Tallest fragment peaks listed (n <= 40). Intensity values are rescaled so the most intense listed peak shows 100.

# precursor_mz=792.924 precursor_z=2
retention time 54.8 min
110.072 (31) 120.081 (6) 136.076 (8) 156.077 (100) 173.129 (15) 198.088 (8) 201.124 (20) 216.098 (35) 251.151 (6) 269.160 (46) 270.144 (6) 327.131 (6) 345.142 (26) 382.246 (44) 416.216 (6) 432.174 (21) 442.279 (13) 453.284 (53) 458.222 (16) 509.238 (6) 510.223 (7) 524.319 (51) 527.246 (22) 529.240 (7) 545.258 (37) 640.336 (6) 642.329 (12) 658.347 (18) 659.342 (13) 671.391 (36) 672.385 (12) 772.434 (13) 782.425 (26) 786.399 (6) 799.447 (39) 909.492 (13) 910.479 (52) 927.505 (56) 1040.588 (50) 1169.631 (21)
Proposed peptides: {"LSSQEIQQFAALLH": "confident, 99%"}
Molecular formula: C71H113N19O22
Share of listed intensity explained: 89%
Source protein: Cerebral cavernous malformations 2 protein (CCM2, Q9BSQ5)
Position in protein: 310-323
Measured neutral mass: 1583.833 Da
Order not fixed by the main ion series: L1-S2, S3-Q4
Peak labels: immonium H at 110.072, immonium F at 120.081, y1 at 156.077, a2 at 173.129, internal-SQ-H2O at 198.088, b2 at 201.124, internal-SQ at 216.098, y2-H2O at 251.151, y2 at 269.160, b3-H2O at 270.144, internal-SQE-H2O at 327.131, internal-SQE at 345.142, y3 at 382.246, b4 at 416.216, internal-SSQE at 432.174, y4 at 453.284, internal-SQEI at 458.222, y5 at 524.319, b5-H2O at 527.246, b5 at 545.258, b6-H2O at 640.336, b6 at 658.347, y6 at 671.391, y7-NH3 at 782.425, b7 at 786.399, y7 at 799.447, y8-NH3 at 910.479, y8 at 927.505, y9 at 1040.588, y10 at 1169.631

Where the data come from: Sample source (organism): Homo sapiens. Fragment ions were generated by HCD.